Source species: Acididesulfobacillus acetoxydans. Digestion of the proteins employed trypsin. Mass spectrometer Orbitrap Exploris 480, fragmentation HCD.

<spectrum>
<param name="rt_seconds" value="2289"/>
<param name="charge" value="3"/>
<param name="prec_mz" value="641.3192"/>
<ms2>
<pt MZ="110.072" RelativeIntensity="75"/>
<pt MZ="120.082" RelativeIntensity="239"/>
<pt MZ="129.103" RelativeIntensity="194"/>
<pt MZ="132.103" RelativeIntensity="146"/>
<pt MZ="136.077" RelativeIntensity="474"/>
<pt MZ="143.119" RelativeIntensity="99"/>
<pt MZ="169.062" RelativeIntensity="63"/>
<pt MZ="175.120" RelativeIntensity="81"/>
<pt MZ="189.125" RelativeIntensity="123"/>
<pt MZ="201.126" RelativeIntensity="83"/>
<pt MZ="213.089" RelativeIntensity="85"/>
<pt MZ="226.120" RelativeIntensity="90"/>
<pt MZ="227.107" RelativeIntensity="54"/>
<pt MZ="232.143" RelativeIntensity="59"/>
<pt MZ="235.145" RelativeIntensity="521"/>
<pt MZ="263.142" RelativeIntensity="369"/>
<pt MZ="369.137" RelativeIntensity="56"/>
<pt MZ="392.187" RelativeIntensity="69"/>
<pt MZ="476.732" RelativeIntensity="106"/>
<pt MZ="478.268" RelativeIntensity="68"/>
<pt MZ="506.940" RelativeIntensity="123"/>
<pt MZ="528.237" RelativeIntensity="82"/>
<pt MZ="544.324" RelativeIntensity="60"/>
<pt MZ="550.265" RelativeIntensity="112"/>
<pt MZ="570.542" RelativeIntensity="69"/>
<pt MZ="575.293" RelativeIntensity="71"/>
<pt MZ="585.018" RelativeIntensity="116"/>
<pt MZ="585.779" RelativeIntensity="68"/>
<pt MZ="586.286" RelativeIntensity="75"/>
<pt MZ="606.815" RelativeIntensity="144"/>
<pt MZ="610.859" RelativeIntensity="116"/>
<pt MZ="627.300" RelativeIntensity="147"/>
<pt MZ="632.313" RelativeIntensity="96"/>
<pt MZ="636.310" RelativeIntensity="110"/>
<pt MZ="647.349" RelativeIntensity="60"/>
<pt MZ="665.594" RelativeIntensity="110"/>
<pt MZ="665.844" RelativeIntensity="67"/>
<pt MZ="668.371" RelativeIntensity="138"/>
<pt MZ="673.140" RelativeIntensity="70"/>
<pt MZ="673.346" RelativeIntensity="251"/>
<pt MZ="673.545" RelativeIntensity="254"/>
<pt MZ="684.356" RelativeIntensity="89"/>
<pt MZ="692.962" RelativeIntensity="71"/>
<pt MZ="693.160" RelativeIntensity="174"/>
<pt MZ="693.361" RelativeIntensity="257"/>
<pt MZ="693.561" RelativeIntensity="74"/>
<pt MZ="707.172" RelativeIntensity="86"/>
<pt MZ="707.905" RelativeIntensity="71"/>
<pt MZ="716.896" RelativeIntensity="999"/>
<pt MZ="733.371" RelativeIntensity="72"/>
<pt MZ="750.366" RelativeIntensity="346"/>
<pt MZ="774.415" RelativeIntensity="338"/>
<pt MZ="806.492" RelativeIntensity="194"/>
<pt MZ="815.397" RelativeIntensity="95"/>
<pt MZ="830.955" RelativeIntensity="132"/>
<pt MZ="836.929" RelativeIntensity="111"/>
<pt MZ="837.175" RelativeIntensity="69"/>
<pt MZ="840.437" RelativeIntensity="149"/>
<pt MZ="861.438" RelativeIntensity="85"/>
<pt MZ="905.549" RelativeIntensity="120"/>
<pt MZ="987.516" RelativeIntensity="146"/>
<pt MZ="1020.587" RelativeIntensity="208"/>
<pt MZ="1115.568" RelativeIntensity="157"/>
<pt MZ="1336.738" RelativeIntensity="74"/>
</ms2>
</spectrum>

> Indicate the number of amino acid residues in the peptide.
The peptide is 17 residues long.

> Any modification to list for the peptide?
No, none to report.

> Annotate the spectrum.
- 132.103: y1 +L
- 189.125: y2 +G
- 815.397: b7
- 476.732: b8²⁺ +H
- 550.265: b9²⁺ +F
- 636.310: b11²⁺ +AT
- 750.366: b13²⁺ +LD
- 627.300: b11-H2O²⁺
- 110.072: immonium H
- 120.082: immonium F

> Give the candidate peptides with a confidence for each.
RAETLEDHFATLDFSGL, very strong

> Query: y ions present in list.
y1 and y2.

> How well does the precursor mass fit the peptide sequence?
The calculated value is m/z 641.3145, and the resulting error is +7.3 ppm.

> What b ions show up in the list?
b7, b8, b9, b11 and b13.

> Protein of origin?
Diaminopimelate decarboxylase (lysA, A0A8S0XAF5), residues 401 to 417.